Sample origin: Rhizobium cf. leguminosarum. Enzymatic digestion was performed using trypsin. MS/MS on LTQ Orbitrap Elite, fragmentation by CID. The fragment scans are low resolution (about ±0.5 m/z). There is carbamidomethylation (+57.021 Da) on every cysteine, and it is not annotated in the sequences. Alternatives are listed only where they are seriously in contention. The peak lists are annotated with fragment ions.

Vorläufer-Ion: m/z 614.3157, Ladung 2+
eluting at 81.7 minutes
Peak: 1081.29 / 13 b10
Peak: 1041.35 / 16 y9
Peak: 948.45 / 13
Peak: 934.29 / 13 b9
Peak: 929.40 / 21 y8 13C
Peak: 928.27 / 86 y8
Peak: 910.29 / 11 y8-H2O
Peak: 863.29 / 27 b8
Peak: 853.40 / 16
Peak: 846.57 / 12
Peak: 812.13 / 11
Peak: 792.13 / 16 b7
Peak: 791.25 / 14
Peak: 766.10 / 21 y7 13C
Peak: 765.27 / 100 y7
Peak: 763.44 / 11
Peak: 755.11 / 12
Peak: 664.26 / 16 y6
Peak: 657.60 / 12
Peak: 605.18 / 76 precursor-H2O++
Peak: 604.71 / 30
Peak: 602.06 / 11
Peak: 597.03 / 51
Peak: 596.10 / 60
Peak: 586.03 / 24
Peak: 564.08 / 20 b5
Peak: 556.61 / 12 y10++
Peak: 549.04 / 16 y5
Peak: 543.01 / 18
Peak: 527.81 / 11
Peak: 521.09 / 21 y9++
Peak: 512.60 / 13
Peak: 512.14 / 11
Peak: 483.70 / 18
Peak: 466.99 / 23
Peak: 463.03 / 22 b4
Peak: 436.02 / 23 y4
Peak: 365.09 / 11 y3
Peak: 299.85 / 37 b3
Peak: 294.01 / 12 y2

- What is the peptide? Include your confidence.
  DALYTDLAAFK (0.99)

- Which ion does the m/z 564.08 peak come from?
  The peak at m/z 564.08 comes from b5, that is, the first 5 residues (DALYT), charge 1+.

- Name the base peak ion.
  The signal at m/z 765.27 corresponds to y7, namely the last 7 residues (TDLAAFK), charge 1+.